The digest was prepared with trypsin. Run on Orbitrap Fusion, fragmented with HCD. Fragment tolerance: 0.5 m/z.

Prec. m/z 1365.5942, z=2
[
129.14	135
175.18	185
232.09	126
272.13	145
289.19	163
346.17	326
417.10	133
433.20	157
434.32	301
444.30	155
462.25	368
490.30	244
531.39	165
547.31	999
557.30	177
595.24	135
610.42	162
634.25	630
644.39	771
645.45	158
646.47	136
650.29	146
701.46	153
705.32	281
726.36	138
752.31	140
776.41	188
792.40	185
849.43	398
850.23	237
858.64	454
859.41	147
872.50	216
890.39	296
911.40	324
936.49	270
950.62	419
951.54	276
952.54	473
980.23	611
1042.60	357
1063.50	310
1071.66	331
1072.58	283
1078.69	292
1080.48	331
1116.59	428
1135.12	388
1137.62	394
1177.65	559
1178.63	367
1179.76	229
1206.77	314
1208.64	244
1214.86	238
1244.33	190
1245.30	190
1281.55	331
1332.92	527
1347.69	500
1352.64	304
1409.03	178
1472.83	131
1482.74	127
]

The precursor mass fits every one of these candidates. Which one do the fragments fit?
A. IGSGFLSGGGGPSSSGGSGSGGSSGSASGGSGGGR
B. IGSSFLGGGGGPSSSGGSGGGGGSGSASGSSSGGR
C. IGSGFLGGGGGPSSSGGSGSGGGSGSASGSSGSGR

A
Matched b and y ions stand at 23 for A, 9 for B and 7 for C.

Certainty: 90%
Explained peaks:
y1: 175.18
y2: 232.09
y3-NH3: 272.13
y3: 289.19
y4: 346.17
y5: 433.20
b5-H2O: 444.30
b5: 462.25
y6: 490.30
y7: 547.31
b6-H2O: 557.30
y8: 634.25
b7-H2O: 644.39
b7-H2O isotope: 645.45
b8-H2O: 701.46
y9: 705.32
b9: 776.41
y10: 792.40
y11: 849.43
b11-H2O or y23++: 872.50
b11: 890.39
y12: 936.49
y14-NH3: 1063.50
y29++: 1078.69
y14: 1080.48
y30++: 1135.12
y15: 1137.62
y31++: 1208.64
y17: 1281.55
y20: 1482.74